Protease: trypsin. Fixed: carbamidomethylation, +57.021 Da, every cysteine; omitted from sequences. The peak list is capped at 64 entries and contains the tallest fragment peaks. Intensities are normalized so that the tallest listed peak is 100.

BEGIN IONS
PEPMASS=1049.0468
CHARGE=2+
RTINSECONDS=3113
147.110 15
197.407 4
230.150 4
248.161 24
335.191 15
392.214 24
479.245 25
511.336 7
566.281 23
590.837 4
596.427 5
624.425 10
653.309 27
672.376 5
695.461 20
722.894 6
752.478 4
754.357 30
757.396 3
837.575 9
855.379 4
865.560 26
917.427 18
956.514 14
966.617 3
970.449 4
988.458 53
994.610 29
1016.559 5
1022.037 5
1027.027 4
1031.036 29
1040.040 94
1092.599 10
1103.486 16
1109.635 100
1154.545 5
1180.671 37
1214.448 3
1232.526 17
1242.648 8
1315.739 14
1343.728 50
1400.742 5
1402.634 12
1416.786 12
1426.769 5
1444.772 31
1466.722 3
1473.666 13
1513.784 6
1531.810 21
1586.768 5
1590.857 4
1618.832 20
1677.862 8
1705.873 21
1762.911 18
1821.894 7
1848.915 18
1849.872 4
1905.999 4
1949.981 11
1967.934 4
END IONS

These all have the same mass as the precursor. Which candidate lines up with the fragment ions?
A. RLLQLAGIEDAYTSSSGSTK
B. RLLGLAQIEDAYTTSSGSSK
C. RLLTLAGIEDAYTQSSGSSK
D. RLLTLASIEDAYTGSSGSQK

It's A: RLLQLAGIEDAYTSSSGSTK.

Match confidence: 0.99
Fragment assignments:
147.110  y1
230.150  y2-H2O
248.161  y2
335.191  y3
392.214  y4
479.245  y5
511.336  b4
566.281  y6
590.837  b11^2
596.427  a5
624.425  b5
653.309  y7
672.376  b12^2
695.461  b6
722.894  b13^2
752.478  b7
754.357  y8
757.396  b14-H2O^2
865.560  b8
917.427  y9
970.449  y10-H2O
988.458  y10
994.610  b9
1040.040  precursor-H2O^2
1092.599  b10-NH3
1103.486  y11
1109.635  b10
1180.671  b11
1232.526  y12
1315.739  a12
1343.728  b12
1402.634  y14
1416.786  a13
1426.769  b13-H2O
1444.772  b13
1473.666  y15
1513.784  b14-H2O
1531.810  b14
1586.768  y16
1590.857  a15
1618.832  b15
1705.873  b16
1762.911  b17